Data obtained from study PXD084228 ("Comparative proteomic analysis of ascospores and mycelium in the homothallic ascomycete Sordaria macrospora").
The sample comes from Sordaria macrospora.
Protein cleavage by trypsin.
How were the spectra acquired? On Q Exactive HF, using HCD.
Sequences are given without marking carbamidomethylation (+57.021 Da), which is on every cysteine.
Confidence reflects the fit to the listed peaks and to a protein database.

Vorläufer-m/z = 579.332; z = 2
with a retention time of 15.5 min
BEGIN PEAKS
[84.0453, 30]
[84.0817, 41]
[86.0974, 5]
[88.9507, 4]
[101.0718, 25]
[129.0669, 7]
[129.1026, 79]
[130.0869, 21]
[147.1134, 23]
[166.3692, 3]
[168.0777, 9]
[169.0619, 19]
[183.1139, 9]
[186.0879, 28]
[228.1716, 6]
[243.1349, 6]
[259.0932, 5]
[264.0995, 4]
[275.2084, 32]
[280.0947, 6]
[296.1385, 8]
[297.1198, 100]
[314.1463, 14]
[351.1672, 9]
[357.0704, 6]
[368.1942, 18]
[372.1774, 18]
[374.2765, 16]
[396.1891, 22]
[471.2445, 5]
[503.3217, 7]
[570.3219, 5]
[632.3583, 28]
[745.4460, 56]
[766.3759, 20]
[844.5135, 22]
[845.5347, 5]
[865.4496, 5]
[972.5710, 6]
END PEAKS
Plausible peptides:
1. QGQVLEEVKK 0.99
Formula: C50H88N14O17 | Theoretical neutral mass: 1156.6452 Da | Matched intensity: 91% | Bond coverage: 8 of 9 | Protein: 40S ribosomal protein S8 (SMACR_06264, A0A8S8ZEW7) | Organism: Sordaria macrospora | Neutral mass: 1156.649 Da | Order not fixed by the main ion series: Q1-G2
Fragment matches:
147.1134  y1
275.2084  y2
374.2765  y3
503.3217  y4
632.3583  y5
745.4460  y6
844.5135  y7
972.5710  y8
186.0879  b2
314.1463  b3
129.1026  y1-H2O
130.0869  y1-NH3
168.0777  b2-H2O
169.0619  b2-NH3
296.1385  b3-H2O
297.1198  b3-NH3
396.1891  b4-NH3
766.3759  b7-H2O
865.4496  b8-H2O
101.0718  a1
570.3219  p-H2O++
228.1716  internal VK
243.1349  internal LE
259.0932  internal EE
372.1774  internal LEE
471.2445  internal VLEE
84.0453  imm(E-H2O)
84.0817  imm(K-NH3)
86.0974  imm(L/I)